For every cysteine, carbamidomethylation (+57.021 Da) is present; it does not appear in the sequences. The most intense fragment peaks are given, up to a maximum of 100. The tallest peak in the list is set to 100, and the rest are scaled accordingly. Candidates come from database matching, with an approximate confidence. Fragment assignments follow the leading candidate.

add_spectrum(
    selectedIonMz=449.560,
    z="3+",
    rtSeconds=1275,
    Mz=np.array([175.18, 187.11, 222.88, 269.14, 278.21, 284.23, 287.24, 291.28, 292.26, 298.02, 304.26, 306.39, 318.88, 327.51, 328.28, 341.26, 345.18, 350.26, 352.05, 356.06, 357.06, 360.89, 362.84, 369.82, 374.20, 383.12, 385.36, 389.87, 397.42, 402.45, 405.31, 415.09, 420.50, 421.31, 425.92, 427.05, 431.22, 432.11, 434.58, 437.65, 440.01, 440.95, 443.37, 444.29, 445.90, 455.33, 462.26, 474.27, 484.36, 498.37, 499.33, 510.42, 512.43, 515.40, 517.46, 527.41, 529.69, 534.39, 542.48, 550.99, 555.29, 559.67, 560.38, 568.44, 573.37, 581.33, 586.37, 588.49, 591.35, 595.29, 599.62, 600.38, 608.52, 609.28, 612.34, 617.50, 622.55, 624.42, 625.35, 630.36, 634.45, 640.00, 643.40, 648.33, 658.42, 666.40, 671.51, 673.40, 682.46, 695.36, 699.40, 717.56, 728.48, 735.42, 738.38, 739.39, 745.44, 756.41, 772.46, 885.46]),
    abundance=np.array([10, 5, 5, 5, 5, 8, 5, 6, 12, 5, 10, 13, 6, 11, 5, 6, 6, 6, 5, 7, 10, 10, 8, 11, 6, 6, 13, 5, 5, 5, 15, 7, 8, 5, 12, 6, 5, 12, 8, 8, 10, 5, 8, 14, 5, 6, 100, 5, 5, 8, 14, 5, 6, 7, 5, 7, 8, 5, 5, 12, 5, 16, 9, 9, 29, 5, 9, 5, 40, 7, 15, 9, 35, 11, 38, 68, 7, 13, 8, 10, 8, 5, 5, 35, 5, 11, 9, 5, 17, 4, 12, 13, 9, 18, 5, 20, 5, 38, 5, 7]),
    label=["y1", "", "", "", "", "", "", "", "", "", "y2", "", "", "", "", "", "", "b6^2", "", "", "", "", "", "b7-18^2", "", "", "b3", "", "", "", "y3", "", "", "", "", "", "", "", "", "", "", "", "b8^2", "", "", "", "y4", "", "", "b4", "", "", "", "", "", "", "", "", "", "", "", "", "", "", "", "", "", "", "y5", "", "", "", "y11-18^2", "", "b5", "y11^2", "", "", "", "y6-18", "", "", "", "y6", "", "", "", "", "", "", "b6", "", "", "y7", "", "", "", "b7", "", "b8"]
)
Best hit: LDRLNSGEGTER, probability 99%
Formula: C53H91N19O22 | Theoretical neutral mass: 1345.6586 Da | Observed mass: 1345.658 Da

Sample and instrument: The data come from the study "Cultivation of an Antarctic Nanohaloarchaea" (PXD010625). The protein sample was treated with trypsin for digestion. MS used: Orbitrap Fusion Lumos. The fragment scans are low resolution (about ±0.5 m/z).